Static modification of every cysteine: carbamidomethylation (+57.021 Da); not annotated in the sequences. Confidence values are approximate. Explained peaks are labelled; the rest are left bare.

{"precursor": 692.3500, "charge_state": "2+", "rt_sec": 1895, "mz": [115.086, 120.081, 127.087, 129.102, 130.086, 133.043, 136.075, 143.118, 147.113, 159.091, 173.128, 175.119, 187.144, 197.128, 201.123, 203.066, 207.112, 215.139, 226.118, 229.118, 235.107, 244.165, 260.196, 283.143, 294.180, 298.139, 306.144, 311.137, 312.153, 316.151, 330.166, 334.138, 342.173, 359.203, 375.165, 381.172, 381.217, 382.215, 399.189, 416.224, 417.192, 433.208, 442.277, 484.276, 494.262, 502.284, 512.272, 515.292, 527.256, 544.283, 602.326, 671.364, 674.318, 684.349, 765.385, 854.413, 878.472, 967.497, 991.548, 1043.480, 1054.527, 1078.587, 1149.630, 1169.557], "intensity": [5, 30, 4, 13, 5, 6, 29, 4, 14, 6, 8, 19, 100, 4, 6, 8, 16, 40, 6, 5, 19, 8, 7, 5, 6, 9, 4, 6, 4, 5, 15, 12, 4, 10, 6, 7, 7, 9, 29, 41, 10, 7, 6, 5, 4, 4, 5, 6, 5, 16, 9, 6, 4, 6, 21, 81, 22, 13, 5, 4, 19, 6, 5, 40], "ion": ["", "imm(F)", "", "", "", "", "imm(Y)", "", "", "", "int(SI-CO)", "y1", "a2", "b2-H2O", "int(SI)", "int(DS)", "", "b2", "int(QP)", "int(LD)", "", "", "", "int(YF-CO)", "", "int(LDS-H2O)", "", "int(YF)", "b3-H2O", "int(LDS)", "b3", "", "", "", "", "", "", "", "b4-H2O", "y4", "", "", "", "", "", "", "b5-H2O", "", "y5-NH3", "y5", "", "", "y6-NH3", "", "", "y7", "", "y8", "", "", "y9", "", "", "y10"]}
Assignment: TLDSIYFQPGSR, probability 99%
Mods: none; Precursor error: +1.7 ppm; Explained intensity: 65%; Taxon: Homo sapiens; Order not shown by the fragments: T1-L2, Y6-F7, P9-S11

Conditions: organism=Homo sapiens. The sample: material: urine; clinical group: healthy; extract: protein fraction (ultrafiltration retentate, digested); fraction: fraction 3-5; method: LC-MS/MS, Q Exactive. These are HCD spectra.